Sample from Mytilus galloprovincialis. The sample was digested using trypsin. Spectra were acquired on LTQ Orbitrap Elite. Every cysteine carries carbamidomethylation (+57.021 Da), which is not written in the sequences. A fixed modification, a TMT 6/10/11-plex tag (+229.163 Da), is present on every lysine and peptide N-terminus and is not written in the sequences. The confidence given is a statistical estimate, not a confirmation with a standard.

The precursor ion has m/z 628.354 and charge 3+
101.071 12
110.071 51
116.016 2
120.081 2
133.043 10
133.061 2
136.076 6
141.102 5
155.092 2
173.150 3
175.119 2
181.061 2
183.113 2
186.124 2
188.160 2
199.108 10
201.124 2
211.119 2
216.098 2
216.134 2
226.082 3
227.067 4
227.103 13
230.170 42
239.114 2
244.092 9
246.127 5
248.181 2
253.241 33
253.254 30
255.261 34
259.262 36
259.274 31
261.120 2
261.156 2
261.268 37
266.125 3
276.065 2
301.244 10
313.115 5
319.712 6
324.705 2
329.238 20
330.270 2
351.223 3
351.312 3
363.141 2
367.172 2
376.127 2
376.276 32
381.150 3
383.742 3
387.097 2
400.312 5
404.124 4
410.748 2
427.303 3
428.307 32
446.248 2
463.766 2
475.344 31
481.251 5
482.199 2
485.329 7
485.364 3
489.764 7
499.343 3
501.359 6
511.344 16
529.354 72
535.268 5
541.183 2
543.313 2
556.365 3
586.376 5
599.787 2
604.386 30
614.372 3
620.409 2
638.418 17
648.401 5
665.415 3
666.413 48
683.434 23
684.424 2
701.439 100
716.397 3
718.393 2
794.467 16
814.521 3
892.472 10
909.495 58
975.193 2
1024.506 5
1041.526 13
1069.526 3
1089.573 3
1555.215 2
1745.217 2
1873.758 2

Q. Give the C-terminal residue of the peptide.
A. K (lysine).

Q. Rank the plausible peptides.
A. VVTHQDCIPEVK
Estimated probability: 99%

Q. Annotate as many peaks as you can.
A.
- y1 +K, 376.276
- y2 +V, 475.344
- y3 +E, 604.386
- y4 +P, 701.439
- y4 2+, 351.223
- y5 +I, 814.521
- y7 +DC, 1089.573
- b1 +V, 329.238
- b2 +V, 428.307
- b3 +T, 529.354
- b4 +H, 666.413
- b5 +Q, 794.467
- b6 +D, 909.495
- b7 +C, 1069.526
- b7 2+, 535.268
- y3-H2O, 586.376
- y4-H2O, 683.434
- b3-H2O, 511.344
- b4-H2O, 648.401
- b4-H2O 2+, 324.705
- b6-NH3, 892.472
- b6-H2O 2+, 446.248
- a1, 301.244
- a2, 400.312
- a3, 501.359
- a4, 638.418
- int(VT-H2O), 183.113
- int(PE-CO), 199.108
- int(VT), 201.124
- int(TH-CO), 211.119
- int(QD-CO), 216.098
- int(PE), 227.103
- int(TH), 239.114
- int(QD), 244.092
- int(HQ), 266.125
- int(DC), 276.065
- int(THQ), 367.172
- int(HQD), 381.150
- int(QDC), 404.124
- int(THQD), 482.199
- int(HQDC), 541.183
- imm(Q), 101.071
- imm(H), 110.071
- imm(C(cam)), 133.043
- tag ion, 230.170

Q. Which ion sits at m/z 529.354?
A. m/z 529.354 is labelled b3, which refers to the first 3 residues (VVT), charge 1+.

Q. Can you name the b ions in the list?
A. b1, b2, b3, b4, b5, b6 and b7.